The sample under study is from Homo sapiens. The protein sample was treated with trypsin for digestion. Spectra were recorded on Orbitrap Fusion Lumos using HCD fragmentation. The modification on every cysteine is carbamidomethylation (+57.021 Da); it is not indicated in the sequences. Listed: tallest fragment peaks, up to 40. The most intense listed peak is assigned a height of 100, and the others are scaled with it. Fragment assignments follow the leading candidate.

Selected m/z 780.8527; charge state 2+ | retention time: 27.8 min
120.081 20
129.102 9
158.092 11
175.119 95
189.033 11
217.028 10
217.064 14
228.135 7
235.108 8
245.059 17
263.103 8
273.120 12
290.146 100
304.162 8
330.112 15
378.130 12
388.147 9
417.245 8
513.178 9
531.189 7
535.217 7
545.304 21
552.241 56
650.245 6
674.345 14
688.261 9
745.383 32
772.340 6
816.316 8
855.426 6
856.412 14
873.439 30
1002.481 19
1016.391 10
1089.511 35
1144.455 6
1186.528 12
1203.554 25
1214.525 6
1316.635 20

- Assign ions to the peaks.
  {"y1-NH3": 158.092, "y1": 175.119, "a2": 217.064, "LN internal": 228.135, "b2": 245.059, "y2": 304.162, "y3": 417.245, "y4": 545.304, "y5": 674.345, "b6": 688.261, "y6": 745.383, "p-NH3++": 772.340, "b7": 816.316, "y7-H2O": 855.426, "y7-NH3": 856.412, "y7": 873.439, "y8": 1002.481, "b9": 1016.391, "y9": 1089.511, "b10": 1144.455, "y10-NH3": 1186.528, "y10": 1203.554, "y11": 1316.635}

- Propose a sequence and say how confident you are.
  M[+15.9949]D[-18.0106]LNSEQAEQLER
Certainty: probable, 90%

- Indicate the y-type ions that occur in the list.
  y1, y2, y3, y4, y5, y6, y7, y8, y9, y10 and y11.

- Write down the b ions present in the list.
  b2, b6, b7, b9 and b10.

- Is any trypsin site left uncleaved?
  No, none.

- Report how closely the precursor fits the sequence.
  From the calculated m/z, 780.8516, an error of +1.4 ppm follows.